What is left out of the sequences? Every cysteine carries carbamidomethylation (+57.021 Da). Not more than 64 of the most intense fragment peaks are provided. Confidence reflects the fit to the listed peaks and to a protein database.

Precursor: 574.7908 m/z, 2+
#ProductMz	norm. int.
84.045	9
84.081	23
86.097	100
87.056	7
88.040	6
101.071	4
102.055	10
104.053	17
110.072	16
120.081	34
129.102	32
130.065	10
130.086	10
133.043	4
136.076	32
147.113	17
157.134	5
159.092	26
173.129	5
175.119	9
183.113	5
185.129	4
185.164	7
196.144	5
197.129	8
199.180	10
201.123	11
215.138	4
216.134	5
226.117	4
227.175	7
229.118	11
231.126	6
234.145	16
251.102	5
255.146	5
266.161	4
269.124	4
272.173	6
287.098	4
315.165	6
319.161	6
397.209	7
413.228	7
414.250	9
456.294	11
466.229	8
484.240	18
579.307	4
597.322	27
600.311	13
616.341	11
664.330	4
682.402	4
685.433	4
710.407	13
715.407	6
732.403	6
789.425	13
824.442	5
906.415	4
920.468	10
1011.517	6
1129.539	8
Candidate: LDMGFEPAIR
Match probability: 75%
Other candidates: another sequence or form [25%]
Measured neutral mass: 1147.567 Da
Interpreted peaks: 86.097: L/I immonium; 120.081: F immonium; 104.053: M immonium; 789.425: y7; 201.123: a2; 229.118: b2; 456.294: y4; 102.055: E immonium; 920.468: y8; 175.119: y1; 84.045: E-H2O immonium; 88.040: D immonium; 732.403: y6

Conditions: The sample was taken from Nematostella vectensis. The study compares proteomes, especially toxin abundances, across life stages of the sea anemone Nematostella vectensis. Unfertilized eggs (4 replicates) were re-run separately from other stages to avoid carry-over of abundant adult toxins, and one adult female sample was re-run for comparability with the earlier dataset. Digest: trypsin. Data were collected on Q Exactive. Note that fragments of known charge are reported as if singly charged.